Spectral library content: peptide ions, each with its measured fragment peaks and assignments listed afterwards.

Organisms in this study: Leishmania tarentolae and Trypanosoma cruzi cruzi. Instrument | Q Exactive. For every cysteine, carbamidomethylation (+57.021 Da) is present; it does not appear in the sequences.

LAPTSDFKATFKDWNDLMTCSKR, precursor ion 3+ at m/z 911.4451
MZ: 199.11; abundance: 55; label: PT internal | MZ: 205.27; abundance: 9 | MZ: 210.03; abundance: 24 | MZ: 245.94; abundance: 9 | MZ: 282.14; abundance: 31 | MZ: 390.25; abundance: 11; label: y(3) | MZ: 397.17; abundance: 18 | MZ: 415.18; abundance: 77 |
MZ: 534.26; abundance: 19 | MZ: 550.28; abundance: 26; label: y(4) | MZ: 562.25; abundance: 20 | MZ: 619.81; abundance: 14 | MZ: 651.32; abundance: 93; label: y(5) | MZ: 655.80; abundance: 23; label: y(10)^2+ | MZ: 690.34; abundance: 34 | MZ: 713.31; abundance: 12; label: y(11)^2+ |
MZ: 782.36; abundance: 94; label: y(6) | MZ: 844.07; abundance: 16 | MZ: 844.74; abundance: 18 | MZ: 850.07; abundance: 100; label: y(21)^3+ | MZ: 874.07; abundance: 14 | MZ: 895.45; abundance: 82; label: y(7) | MZ: 929.93; abundance: 26 | MZ: 994.48; abundance: 22 |
MZ: 995.48; abundance: 24 | MZ: 1010.48; abundance: 65; label: y(8) | MZ: 1067.52; abundance: 35 | MZ: 1068.00; abundance: 24 | MZ: 1124.52; abundance: 78; label: y(9) | MZ: 1175.55; abundance: 18; label: y(19)^2+ | MZ: 1226.08; abundance: 28; label: y(20)^2+ | MZ: 1226.56; abundance: 25; label: y(20)^2+ iso1 |
MZ: 1227.08; abundance: 29; label: y(20)^2+ iso2 | MZ: 1238.61; abundance: 17 | MZ: 1274.61; abundance: 64; label: y(21)^2+ | MZ: 1310.60; abundance: 63; label: y(10) | MZ: 1312.63; abundance: 15 | MZ: 1425.63; abundance: 31; label: y(11) | MZ: 1553.73; abundance: 20; label: y(12) | MZ: 1859.84; abundance: 16 |
MZ: 2107.47; abundance: 15 | MZ: 2155.56; abundance: 14
Confidence: 99%

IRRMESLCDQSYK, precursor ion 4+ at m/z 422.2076
MZ: 129.10; abundance: 27; label: y(1)-18 | MZ: 130.09; abundance: 25; label: y(1)-17 | MZ: 133.04; abundance: 26; label: imm C(cam) | MZ: 136.08; abundance: 22; label: imm Y | MZ: 143.12; abundance: 11 | MZ: 147.11; abundance: 33; label: y(1) | MZ: 178.60; abundance: 5 | MZ: 210.02; abundance: 55 |
MZ: 211.01; abundance: 92 | MZ: 222.26; abundance: 5 | MZ: 223.11; abundance: 24 | MZ: 228.13; abundance: 9 | MZ: 252.14; abundance: 8 | MZ: 253.99; abundance: 15 | MZ: 258.14; abundance: 10 | MZ: 268.00; abundance: 8 |
MZ: 296.09; abundance: 6 | MZ: 310.18; abundance: 22; label: y(2) | MZ: 329.69; abundance: 13 | MZ: 343.69; abundance: 38; label: b(5)^2+ | MZ: 373.21; abundance: 54 | MZ: 378.20; abundance: 11; label: b(6)-18^2+ | MZ: 387.21; abundance: 91; label: b(6)^2+ | MZ: 397.21; abundance: 34; label: y(3) |
MZ: 414.74; abundance: 7 | MZ: 416.21; abundance: 6 | MZ: 420.03; abundance: 7 | MZ: 429.75; abundance: 100 | MZ: 443.75; abundance: 66; label: b(7)^2+ | MZ: 452.26; abundance: 83 | MZ: 478.26; abundance: 29 | MZ: 502.26; abundance: 9 |
MZ: 508.24; abundance: 35; label: y(4)-17 | MZ: 509.77; abundance: 19 | MZ: 523.76; abundance: 23; label: b(8)^2+ | MZ: 532.28; abundance: 16 | MZ: 545.29; abundance: 15 | MZ: 581.28; abundance: 74; label: b(9)^2+ | MZ: 589.79; abundance: 51 | MZ: 640.30; abundance: 9; label: y(5) |
MZ: 756.38; abundance: 13; label: b(6)-17 | MZ: 1014.16; abundance: 7 | MZ: 1415.33; abundance: 8 | MZ: 1492.48; abundance: 7 | MZ: 1677.90; abundance: 7
Confidence: 99%